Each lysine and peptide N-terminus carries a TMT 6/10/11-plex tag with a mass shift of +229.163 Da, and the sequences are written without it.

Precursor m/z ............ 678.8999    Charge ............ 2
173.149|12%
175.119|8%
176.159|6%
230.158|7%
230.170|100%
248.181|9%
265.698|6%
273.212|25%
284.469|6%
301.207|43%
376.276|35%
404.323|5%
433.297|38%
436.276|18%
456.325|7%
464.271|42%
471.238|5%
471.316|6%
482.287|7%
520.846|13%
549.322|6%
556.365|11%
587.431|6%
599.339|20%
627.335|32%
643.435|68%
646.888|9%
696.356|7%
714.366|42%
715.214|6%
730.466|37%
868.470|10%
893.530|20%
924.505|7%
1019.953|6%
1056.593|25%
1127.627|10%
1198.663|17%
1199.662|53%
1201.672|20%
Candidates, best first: {"AYYSPIGK": 0.99}
Monoisotopic mass: 1355.7855 Da; Error: -0.2 ppm; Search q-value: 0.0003; Measured neutral mass: 1355.785 Da
Assignments: 230.170 = intact tag | 273.212 = a1 | 301.207 = b1 | 376.276 = y1 | 433.297 = y2 | 436.276 = a2 | 464.271 = b2 | 599.339 = a3 | 627.335 = b3 | 643.435 = y4 | 696.356 = b4-H2O | 714.366 = b4 | 730.466 = y5 | 893.530 = y6 | 924.505 = b6 | 1056.593 = y7

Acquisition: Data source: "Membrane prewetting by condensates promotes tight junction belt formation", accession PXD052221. Material from Canis lupus familiaris was analysed. The sample: strain: MDCK-II. The proteins were cleaved with trypsin. The instrument was Orbitrap Fusion Lumos.